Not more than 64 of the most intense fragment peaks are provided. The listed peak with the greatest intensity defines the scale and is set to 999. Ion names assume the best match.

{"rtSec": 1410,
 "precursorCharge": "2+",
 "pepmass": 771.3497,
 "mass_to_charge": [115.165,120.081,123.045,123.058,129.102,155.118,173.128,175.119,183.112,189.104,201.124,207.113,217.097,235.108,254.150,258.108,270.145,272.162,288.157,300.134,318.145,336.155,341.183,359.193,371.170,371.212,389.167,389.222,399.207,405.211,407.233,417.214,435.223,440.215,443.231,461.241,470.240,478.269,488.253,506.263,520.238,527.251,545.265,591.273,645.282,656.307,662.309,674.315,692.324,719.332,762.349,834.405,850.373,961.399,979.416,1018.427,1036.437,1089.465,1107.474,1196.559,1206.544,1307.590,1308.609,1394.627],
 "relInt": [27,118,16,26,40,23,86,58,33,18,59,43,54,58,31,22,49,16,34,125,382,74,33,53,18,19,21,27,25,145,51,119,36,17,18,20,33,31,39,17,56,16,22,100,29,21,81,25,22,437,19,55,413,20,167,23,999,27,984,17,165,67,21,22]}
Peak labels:
immonium F	120.081
int TV-CO	173.128
y(1)	175.119
int TV-H2O	183.112
int TV	201.124
a(2)	207.113
b(2)-H2O	217.097
b(2)	235.108
int TVA-H2O	254.150
int AGE	258.108
int STV-H2O	270.145
int TVA	272.162
int STV	288.157
b(3)-H2O	318.145
b(3)	336.155
int STVA	359.193
y(3)	405.211
b(4)-H2O	417.214
b(4)	435.223
a(5)	478.269
b(5)-H2O	488.253
b(5)	506.263
y(4)	520.238
y(5)	591.273
y(6)-NH3	645.282
y(6)	662.309
b(7)-H2O	674.315
b(7)	692.324
y(7)	719.332
precursor-H2O^2	762.349
y(8)	850.373
y(9)-H2O	961.399
y(9)	979.416
y(10)-H2O	1018.427
y(10)	1036.437
y(11)-H2O	1089.465
y(11)	1107.474
y(12)	1206.544
y(13)	1307.590
y(14)	1394.627
Plausible peptides:
1. FSTVAGEMGAADTER (prob. 99%)
Elemental formula: C63H100N18O25S
Precursor mass error: +1.3 ppm
Explained intensity: 88%
Bonds covered: 13 of 14
Protein match: catalase (Celly_3031, F0RDA6)
Protein positions: 92-106
Measured neutral mass: 1540.685 Da

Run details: The study covers Cellulophaga lytica and Pseudosulfitobacter pseudonitzschiae. Experimental condition: material: cells from agar colonies; medium: RMAR agar (1.2% agar). Enzymatic digestion was performed using trypsin. Spectra were acquired by HCD fragmentation; the instrument was Orbitrap Exploris 480.